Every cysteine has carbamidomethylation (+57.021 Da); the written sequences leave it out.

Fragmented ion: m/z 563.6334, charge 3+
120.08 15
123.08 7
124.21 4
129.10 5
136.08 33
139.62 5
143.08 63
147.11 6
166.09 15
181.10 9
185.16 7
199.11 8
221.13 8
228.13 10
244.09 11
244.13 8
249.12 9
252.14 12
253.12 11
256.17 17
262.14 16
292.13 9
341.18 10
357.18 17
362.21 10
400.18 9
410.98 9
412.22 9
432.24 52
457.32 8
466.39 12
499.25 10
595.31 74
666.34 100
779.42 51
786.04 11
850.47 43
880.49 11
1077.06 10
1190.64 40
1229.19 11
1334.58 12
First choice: (carb)-VINEPTAAALAYGLDK
Confidence in the match: 0.99
PTMs: carbamylation on the N-terminus | Matched intensity: 76% | Order not shown by the fragments: N3-E4, P5-A8, G13-L14
Fragment annotation:
* 129.10 = y1-H2O
* 136.08 = Y immonium
* 143.08 = b1
* 147.11 = y1
* 181.10 = internal PT-H2O
* 199.11 = internal PT
* 228.13 = internal IN
* 244.09 = internal NE
* 244.13 = y2-H2O
* 256.17 = b2
* 262.14 = y2
* 292.13 = internal AYG
* 341.18 = internal PTAA
* 357.18 = internal INE
* 412.22 = internal PTAAA
* 432.24 = y4
* 499.25 = b4
* 595.31 = y5
* 666.34 = y6
* 779.42 = y7
* 850.47 = y8
* 1190.64 = y12

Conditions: Source species: Homo sapiens. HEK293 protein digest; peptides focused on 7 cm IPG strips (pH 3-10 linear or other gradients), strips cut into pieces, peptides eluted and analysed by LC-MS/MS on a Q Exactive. Conditions of this sample: run type: fraction series; strain: HEK293; material: cells; fraction: 03. Proteolytic enzyme: trypsin. Fragmentation was done with HCD.